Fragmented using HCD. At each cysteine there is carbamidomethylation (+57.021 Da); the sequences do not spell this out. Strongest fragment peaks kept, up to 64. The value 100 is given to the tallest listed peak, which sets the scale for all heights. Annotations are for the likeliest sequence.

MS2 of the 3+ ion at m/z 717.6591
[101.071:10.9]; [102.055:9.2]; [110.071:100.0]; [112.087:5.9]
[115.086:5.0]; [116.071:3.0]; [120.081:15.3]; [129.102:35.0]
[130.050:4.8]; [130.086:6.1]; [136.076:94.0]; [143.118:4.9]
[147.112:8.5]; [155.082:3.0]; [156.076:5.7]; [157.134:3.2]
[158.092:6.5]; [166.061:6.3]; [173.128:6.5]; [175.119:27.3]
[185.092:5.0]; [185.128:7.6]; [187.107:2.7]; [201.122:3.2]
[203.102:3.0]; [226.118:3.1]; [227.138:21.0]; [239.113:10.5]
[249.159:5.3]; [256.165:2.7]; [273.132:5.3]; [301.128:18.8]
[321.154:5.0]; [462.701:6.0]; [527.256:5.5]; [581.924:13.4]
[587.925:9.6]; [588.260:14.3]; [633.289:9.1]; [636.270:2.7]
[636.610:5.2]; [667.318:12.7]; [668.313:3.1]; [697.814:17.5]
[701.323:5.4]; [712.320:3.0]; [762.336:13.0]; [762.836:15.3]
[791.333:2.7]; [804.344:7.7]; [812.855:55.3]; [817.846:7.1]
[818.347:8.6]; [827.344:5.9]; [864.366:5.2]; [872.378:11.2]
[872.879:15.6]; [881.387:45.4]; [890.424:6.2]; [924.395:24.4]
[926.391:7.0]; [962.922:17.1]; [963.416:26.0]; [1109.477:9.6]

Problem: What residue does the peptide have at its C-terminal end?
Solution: Arginine (R)

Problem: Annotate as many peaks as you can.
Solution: 101.07 imm. Q, 102.06 imm. E, 110.07 imm. H, 112.09 imm. R-NH3, 136.08 imm. Y, 158.09 y1-NH3, 175.12 y1, 226.12 internal QP, 227.14 b2, 239.11 internal HT, 273.13 internal YH-CO, 301.13 internal YH, 321.15 y2-NH3, 462.70 y7²⁺, 527.26 b4, 587.93 y14³⁺, 588.26 y14³⁺ M+1, 633.29 y10²⁺, 667.32 y5, 697.81 y11²⁺, 762.34 y12²⁺, 762.84 y12²⁺ M+1, 804.34 y13-NH3²⁺, 812.86 y13²⁺, 827.34 y6, 872.38 y14-H2O²⁺, 872.88 y14-NH3²⁺, 881.39 y14²⁺, 924.40 y7, 962.92 y15²⁺, 963.42 y15²⁺ M+1, 1109.48 y9

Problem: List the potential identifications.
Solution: [Acetyl]-ALYHTEERGQPCSQNYR (confidence 0.99)